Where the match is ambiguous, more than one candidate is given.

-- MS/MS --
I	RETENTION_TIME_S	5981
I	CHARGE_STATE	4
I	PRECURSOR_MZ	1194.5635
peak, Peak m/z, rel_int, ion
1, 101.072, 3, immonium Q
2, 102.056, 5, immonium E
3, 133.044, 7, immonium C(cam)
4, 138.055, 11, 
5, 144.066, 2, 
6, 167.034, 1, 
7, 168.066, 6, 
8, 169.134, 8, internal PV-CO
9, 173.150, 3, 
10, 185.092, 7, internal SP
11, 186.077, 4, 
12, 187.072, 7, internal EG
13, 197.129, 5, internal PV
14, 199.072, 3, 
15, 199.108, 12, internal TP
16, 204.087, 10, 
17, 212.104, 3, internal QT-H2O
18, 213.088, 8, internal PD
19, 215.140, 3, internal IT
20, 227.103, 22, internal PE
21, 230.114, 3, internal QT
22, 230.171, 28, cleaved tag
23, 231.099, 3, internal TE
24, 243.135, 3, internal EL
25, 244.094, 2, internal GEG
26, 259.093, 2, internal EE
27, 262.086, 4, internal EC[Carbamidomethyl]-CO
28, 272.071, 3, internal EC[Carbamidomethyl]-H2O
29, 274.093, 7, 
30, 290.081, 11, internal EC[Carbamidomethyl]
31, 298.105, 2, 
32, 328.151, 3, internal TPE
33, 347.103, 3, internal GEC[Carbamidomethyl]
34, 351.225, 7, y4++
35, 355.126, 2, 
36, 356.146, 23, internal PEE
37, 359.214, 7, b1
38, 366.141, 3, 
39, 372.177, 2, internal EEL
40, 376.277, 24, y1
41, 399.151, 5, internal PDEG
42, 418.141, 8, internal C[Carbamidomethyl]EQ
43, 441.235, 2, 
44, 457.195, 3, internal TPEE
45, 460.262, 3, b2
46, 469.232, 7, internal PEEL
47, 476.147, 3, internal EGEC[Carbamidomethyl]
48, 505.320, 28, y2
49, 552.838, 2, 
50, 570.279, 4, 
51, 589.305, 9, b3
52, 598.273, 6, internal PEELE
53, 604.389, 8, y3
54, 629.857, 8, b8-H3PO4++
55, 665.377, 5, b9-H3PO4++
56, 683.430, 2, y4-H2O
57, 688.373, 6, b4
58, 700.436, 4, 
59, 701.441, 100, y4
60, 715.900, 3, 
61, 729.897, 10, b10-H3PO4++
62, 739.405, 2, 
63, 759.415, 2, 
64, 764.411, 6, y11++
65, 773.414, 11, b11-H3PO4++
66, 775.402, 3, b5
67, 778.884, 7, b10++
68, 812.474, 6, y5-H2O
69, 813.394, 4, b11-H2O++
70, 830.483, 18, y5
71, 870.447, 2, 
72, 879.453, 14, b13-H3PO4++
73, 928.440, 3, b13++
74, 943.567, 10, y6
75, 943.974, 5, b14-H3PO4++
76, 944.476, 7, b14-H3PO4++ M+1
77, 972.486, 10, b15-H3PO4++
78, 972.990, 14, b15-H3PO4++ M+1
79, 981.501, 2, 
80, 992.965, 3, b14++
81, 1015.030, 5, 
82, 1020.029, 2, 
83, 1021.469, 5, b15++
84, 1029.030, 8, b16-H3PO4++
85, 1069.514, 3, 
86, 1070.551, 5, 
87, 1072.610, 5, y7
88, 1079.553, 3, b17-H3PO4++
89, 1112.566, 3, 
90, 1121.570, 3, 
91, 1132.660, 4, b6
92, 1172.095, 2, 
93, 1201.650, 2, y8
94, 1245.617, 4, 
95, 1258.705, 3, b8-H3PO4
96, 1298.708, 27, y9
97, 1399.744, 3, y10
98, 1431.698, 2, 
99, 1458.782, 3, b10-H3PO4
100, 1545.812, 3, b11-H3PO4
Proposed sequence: [TMT6plex]-ETEVSK[TMT6plex]GS[Phospho]AESPDEGITTTEGEGEC[Carbamidomethyl]EQTPEELEPVEK[TMT6plex] [very likely]
Monoisotopic mass: 4774.2036 Da
Intensity explained: 85%
Bonds covered: 21 of 36
Protein match: Microtubule-associated protein 1B (Map1b, P14873)
Organism: Mus musculus
Observed mass: 4774.225 Da
Residues whose order the peaks leave open: G7-E10, S11-D13, I16-E26

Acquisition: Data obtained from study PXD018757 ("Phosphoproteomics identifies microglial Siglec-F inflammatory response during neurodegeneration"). The sample was prepared from Mus musculus. Sample conditions: method: TMT labelled, phosphopeptide enrichment, LC-MS/MS. The protein sample was treated with trypsin for digestion. The spectra were recorded with HCD fragmentation.